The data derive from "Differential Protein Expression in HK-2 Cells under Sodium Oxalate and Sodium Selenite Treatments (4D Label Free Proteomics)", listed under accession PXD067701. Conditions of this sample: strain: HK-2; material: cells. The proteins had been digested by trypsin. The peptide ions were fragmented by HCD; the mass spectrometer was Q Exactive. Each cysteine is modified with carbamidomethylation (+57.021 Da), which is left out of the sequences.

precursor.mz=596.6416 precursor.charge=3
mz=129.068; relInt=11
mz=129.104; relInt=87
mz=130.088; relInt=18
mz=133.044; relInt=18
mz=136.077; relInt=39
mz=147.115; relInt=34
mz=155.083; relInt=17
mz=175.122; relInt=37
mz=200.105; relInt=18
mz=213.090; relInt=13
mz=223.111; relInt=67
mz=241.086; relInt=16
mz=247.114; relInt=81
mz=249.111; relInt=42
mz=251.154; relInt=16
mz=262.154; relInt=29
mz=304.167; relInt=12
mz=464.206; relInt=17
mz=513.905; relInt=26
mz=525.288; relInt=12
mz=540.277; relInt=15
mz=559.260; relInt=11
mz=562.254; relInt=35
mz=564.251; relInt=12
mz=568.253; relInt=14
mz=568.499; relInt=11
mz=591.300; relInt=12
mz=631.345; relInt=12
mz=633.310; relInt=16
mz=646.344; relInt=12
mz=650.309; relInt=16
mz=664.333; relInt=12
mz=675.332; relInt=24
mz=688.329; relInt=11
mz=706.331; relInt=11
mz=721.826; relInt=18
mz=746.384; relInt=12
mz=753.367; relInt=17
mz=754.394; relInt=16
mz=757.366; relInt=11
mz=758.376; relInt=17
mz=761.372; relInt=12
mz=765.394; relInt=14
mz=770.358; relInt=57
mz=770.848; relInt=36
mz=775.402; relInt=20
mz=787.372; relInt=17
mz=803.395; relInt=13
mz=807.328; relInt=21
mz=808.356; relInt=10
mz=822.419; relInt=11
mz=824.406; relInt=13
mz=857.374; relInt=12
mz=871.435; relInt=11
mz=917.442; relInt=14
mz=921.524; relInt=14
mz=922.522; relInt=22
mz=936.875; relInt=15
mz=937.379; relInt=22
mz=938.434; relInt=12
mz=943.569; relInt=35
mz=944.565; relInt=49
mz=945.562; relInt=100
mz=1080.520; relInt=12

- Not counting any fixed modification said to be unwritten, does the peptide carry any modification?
  Negative.

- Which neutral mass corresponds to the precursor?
  1786.903 Da [(m/z − 1.00728) × 3].

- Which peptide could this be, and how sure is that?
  {"KKQDEEINQIEEER": 0.99}

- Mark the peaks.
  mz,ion
129.104,b2++
175.122,y1+
304.167,y2+
562.254,y4+
675.332,y5+
758.376,b6+
803.395,y6+
917.442,y7+